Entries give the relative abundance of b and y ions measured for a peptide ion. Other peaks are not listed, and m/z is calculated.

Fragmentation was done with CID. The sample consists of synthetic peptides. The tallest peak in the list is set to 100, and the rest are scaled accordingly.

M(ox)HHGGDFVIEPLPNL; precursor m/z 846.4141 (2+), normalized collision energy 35
'246.145': 1 "y2"
'285.102': 1 "b2"
'343.198': 64 "y3"
'422.160': 2 "b3"
'449.187': 1 "b8++"
'456.282': 3 "y4"
'479.182': 1 "b4"
'536.203': 2 "b5"
'553.334': 41 "y5"
'570.251': 3 "b10++"
'618.777': 4 "b11++"
'651.230': 7 "b6"
'675.319': 11 "b12++"
'682.377': 25 "y6"
'704.367': 1 "y13++"
'723.845': 6 "b13++"
'780.867': 26 "b14++"
'795.461': 7 "y7"
'798.299': 5 "b7"
'894.529': 3 "y8"
'897.367': 14 "b8"
'1010.451': 51 "b9"
'1041.598': 5 "y9"
'1139.494': 92 "b10"
'1156.625': 1 "y10"
'1213.646': 1 "y11"
'1236.547': 2 "b11"
'1270.668': 1 "y12"
'1349.631': 100 "b12"
'1407.727': 2 "y13"
'1544.786': 1 "y14"

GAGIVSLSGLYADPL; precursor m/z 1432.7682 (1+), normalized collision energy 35
'398.240': 1 "b5"
'485.272': 1 "b6"
'578.282': 1 "y5"
'598.356': 2 "b7"
'685.388': 3 "b8"
'691.366': 1 "y6"
'742.409': 2 "b9"
'748.388': 1 "y7"
'835.420': 4 "y8"
'855.493': 12 "b10"
'948.504': 1 "y9"
'1018.557': 17 "b11"
'1035.536': 4 "y10"
'1089.594': 15 "b12"
'1134.604': 1 "y11"
'1204.621': 100 "b13"
'1247.688': 1 "y12"
'1301.674': 2 "b14"
'1304.710': 1 "y13"
'1375.747': 1 "y14"

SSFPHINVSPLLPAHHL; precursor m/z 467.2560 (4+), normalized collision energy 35
'132.102': 1 "y1"
'136.078': 1 "y3+++"
'175.071': 12 "b2"
'192.108': 1 "y5+++"
'203.614': 1 "y3++"
'239.132': 1 "y4++"
'267.497': 1 "y7+++"
'269.161': 3 "y2"
'278.629': 3 "b5++"
'287.658': 87 "y5++"
'322.140': 2 "b3"
'328.859': 1 "y9+++"
'335.171': 1 "b6++"
'344.200': 10 "y6++"
'392.193': 1 "b7++"
'400.742': 1 "y7++"
'406.220': 4 "y3"
'441.727': 2 "b8++"
'449.269': 16 "y8++"
'477.257': 6 "y4"
'483.277': 29 "y13+++"
'485.243': 4 "b9++"
'492.785': 2 "y9++"
'533.769': 11 "b10++"
'542.319': 1 "y10++"
'556.251': 5 "b5"
'574.310': 100 "y5"
'578.974': 3 "b16+++"
'590.311': 55 "b11++"
'599.341': 2 "y11++"
'646.854': 15 "b12++"
'655.883': 2 "y12++"
'669.336': 1 "b6"
'687.394': 4 "y6"
'695.380': 1 "b13++"
'724.412': 1 "y13++"
'772.938': 1 "y14++"
'783.378': 1 "b7"
'799.428': 1 "b15++"
'800.478': 1 "y7"
'846.473': 1 "y15++"
'882.447': 2 "b8"
'897.531': 1 "y8"
'969.479': 3 "b9"
'984.562': 1 "y9"
'1083.631': 1 "y10"
'1179.616': 2 "b11"

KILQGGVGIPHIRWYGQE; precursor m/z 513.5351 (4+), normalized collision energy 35
'148.060': 1 "y1"
'242.168': 5 "b4++"
'242.186': 5 "b2"
'270.679': 1 "b5++"
'276.119': 1 "y2"
'299.190': 5 "b6++"
'333.140': 1 "y3"
'348.724': 8 "b7++"
'355.270': 4 "b3"
'363.514': 1 "y8+++"
'367.557': 1 "b11+++"
'377.235': 1 "b8++"
'395.865': 1 "y9+++"
'405.252': 1 "b12+++"
'419.696': 2 "y6++"
'433.560': 4 "y10+++"
'433.777': 4 "b9++"
'452.567': 3 "y11+++"
'457.286': 2 "b13+++"
'482.303': 1 "b10++"
'483.329': 3 "b4"
'485.589': 6 "y12+++"
'496.204': 7 "y4"
'504.597': 16 "y13+++"
'519.312': 1 "b14+++"
'523.604': 1 "y14+++"
'540.350': 3 "b5"
'544.767': 1 "y8++"
'566.290': 3 "y15+++"
'593.294': 19 "y9++"
'597.372': 18 "b6"
'603.985': 4 "y16+++"
'607.374': 1 "b12++"
'641.679': 3 "y17+++"
'649.836': 5 "y10++"
'678.346': 100 "y11++"
'685.425': 1 "b13++"
'696.440': 8 "b7"
'727.881': 14 "y12++"
'753.462': 1 "b8"
'756.391': 4 "y13++"
'778.465': 1 "b14++"
'784.902': 15 "y14++"
'838.384': 1 "y6"
'848.931': 1 "y15++"
'866.546': 1 "b9"
'888.507': 1 "b16++"
'905.473': 1 "y16++"
'951.468': 1 "y7"
'952.536': 1 "b17++"
'1088.527': 1 "y8"
'1185.580': 1 "y9"

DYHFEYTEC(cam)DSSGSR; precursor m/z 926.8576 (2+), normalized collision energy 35
'262.151': 1 "y2"
'279.098': 1 "b2"
'319.172': 2 "y3"
'406.204': 3 "y4"
'416.156': 30 "b3"
'449.172': 1 "y8++"
'493.237': 22 "y5"
'543.214': 1 "b8++"
'563.225': 14 "b4"
'581.227': 2 "y10++"
'608.263': 7 "y6"
'623.229': 1 "b9++"
'692.267': 36 "b5"
'719.283': 2 "y12++"
'724.259': 1 "b11++"
'768.294': 26 "y7"
'787.812': 100 "y13++"
'796.286': 1 "b13++"
'855.331': 25 "b6"
'869.344': 64 "y14++"
'897.337': 26 "y8"
'956.378': 7 "b7"
'998.384': 50 "y9"
'1085.421': 8 "b8"
'1161.448': 58 "y10"
'1245.452': 5 "b9"
'1290.490': 61 "y11"
'1360.479': 16 "b10"
'1437.559': 59 "y12"
'1447.511': 3 "b11"
'1534.543': 1 "b12"
'1574.618': 2 "y13"
'1591.564': 1 "b13"
'1678.596': 1 "b14"

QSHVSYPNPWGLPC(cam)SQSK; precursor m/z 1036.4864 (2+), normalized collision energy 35
'353.157': 1 "b3"
'362.203': 1 "y3"
'449.235': 1 "y4"
'452.225': 3 "b4"
'531.755': 1 "y9++"
'539.257': 4 "b5"
'580.282': 1 "y10++"
'609.266': 1 "y5"
'627.289': 1 "b11++"
'637.303': 1 "y11++"
'683.831': 1 "b12++"
'702.321': 15 "b6"
'706.319': 75 "y6"
'732.357': 1 "b13++"
'767.361': 1 "y13++"
'799.373': 2 "b7"
'819.403': 8 "y7"
'855.888': 2 "b15++"
'860.412': 6 "y15++"
'876.424': 28 "y8"
'913.416': 11 "b8"
'919.918': 6 "b16++"
'928.941': 51 "y16++"
'963.434': 13 "b17++"
'972.457': 16 "y17++"
'1010.469': 3 "b9"
'1062.504': 5 "y9"
'1159.556': 33 "y10"
'1196.548': 9 "b10"
'1253.570': 3 "b11"
'1273.599': 5 "y11"
'1366.654': 38 "b12"
'1370.652': 100 "y12"
'1463.707': 1 "b13"
'1533.715': 21 "y13"
'1620.748': 34 "y14"
'1623.737': 1 "b14"
'1710.769': 1 "b15"
'1719.816': 6 "y15"
'1838.828': 1 "b16"
'1925.860': 1 "b17"

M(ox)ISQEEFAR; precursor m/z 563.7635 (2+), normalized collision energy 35
'175.119': 3 "y1"
'246.156': 7 "y2"
'261.127': 19 "b2"
'326.158': 1 "y5++"
'348.159': 8 "b3"
'390.188': 1 "y6++"
'393.224': 15 "y3"
'433.704': 2 "y7++"
'476.217': 3 "b4"
'490.246': 1 "y8++"
'522.267': 19 "y4"
'605.260': 10 "b5"
'651.310': 19 "y5"
'734.303': 4 "b6"
'779.368': 20 "y6"
'866.400': 100 "y7"
'881.371': 3 "b7"
'952.408': 4 "b8"
'979.484': 3 "y8"

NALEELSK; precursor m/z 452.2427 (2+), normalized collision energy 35
'147.113': 2 "y1"
'186.087': 24 "b2"
'234.145': 5 "y2"
'299.171': 25 "b3"
'303.161': 1 "y5++"
'347.229': 2 "y3"
'359.703': 2 "y6++"
'395.221': 4 "y7++"
'428.214': 5 "b4"
'476.271': 7 "y4"
'557.257': 1 "b5"
'605.314': 57 "y5"
'670.341': 3 "b6"
'718.398': 100 "y6"
'757.373': 3 "b7"
'789.435': 4 "y7"

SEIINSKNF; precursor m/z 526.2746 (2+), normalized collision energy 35
'166.086': 13 "y1"
'217.082': 54 "b2"
'248.132': 1 "y4++"
'280.129': 23 "y2"
'305.153': 1 "y5++"
'330.166': 76 "b3"
'361.695': 1 "y6++"
'386.714': 1 "b7++"
'408.224': 13 "y3"
'418.237': 18 "y7++"
'443.250': 60 "b4"
'443.735': 60 "b8++"
'482.759': 1 "y8++"
'495.256': 42 "y4"
'557.293': 14 "b5"
'609.299': 100 "y5"
'644.325': 12 "b6"
'722.383': 83 "y6"
'772.420': 36 "b7"
'835.467': 63 "y7"
'886.463': 44 "b8"
'964.510': 1 "y8"

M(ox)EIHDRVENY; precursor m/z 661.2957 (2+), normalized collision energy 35
'277.085': 33 "b2"
'296.124': 50 "y2"
'321.631': 1 "b5++"
'390.169': 81 "b3"
'398.185': 2 "y6++"
'399.682': 37 "b6++"
'425.167': 16 "y3"
'449.216': 14 "b7++"
'466.715': 19 "y7++"
'523.257': 73 "y8++"
'524.235': 100 "y4"
'527.228': 32 "b4"
'570.759': 16 "b9++"
'642.255': 32 "b5"
'680.336': 56 "y5"
'795.363': 53 "y6"
'798.356': 25 "b6"
'897.425': 13 "b7"
'932.422': 92 "y7"
'1026.467': 12 "b8"
'1045.506': 24 "y8"
'1174.549': 2 "y9"

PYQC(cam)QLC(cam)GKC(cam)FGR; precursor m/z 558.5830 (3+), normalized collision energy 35
'175.119': 5 "y1"
'190.108': 1 "y3++"
'232.140': 3 "y2"
'261.123': 13 "b2"
'270.123': 1 "y4++"
'334.171': 1 "y5++"
'362.682': 5 "y6++"
'379.209': 6 "y3"
'389.182': 10 "b3"
'442.697': 12 "y7++"
'499.239': 10 "y8++"
'539.240': 20 "y4"
'563.268': 2 "y9++"
'568.255': 1 "b9++"
'643.284': 58 "y10++"
'648.270': 2 "b10++"
'667.334': 4 "y5"
'677.271': 8 "b5"
'707.313': 100 "y11++"
'721.804': 1 "b11++"
'724.356': 14 "y6"
'788.845': 89 "y12++"
'790.355': 20 "b6"
'884.387': 10 "y7"
'950.386': 1 "b7"
'997.471': 2 "y8"
'1007.407': 1 "b8"
'1125.529': 1 "y9"
'1135.502': 1 "b9"
'1285.560': 1 "y10"